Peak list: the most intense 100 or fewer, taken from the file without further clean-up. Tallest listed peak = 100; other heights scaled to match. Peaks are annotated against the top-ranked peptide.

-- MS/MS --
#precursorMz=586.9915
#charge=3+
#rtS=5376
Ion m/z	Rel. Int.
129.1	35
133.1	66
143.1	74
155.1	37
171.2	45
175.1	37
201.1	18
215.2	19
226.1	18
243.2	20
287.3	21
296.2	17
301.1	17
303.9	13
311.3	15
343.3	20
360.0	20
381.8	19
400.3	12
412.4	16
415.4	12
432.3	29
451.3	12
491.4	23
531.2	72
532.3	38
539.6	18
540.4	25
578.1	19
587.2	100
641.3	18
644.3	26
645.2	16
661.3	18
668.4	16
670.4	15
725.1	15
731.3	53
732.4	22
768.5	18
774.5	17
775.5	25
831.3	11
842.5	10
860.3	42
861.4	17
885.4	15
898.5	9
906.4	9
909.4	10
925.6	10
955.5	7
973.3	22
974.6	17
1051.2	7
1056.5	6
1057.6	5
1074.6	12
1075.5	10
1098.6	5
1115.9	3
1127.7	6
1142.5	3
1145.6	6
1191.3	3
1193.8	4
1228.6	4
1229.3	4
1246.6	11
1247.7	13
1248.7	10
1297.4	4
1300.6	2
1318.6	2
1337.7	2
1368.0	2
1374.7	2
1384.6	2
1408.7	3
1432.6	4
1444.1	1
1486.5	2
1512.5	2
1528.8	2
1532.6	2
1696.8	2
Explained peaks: 175.1 y1+; 303.9 y2+; 432.3 y3+; 531.2 y4+; 644.3 y5+; 731.3 y6+; 860.3 y7+; 973.3 y8+; 1074.6 y9+; 1145.6 y10+; 1246.6 y11+; 171.2 b2+; 343.3 b8++; 1228.6 b13+; 842.5 y7-H2O+; 955.5 y8-H2O+; 1056.5 y9-H2O+; 1127.7 y10-H2O+; 1300.6 y12-NH3+; 143.1 a2+; 301.1 a4+; 732.4 y6+ isotope; 861.4 y7+ isotope; 1057.6 y9-H2O+ isotope; 1075.5 y9+ isotope
Match: AVASLATATLESLVQER, probability 0.99
Elemental formula: C75H131N21O27
Error: +0.2 ppm
Intensity explained: 39%
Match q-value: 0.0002
Protein match: DNA-directed RNA polymerase III subunit RPC3 (polr3c.S, Q6DJJ8)
Protein positions: 336-352
Taxon: Xenopus laevis
Neutral mass: 1757.953 Da
Residues the ladder does not order: A1-V2, A3-A6

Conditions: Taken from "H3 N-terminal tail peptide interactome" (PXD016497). Sample from Xenopus laevis. Conditions of this sample: material: egg extract; extract: biotinylated H3.3 N-terminal tail peptide pull-down, streptavidin beads. Digestion of the proteins employed trypsin. Acquisition details: instrument Orbitrap Fusion, fragmentation HCD. MS2 resolution: low (0.5 m/z tolerance).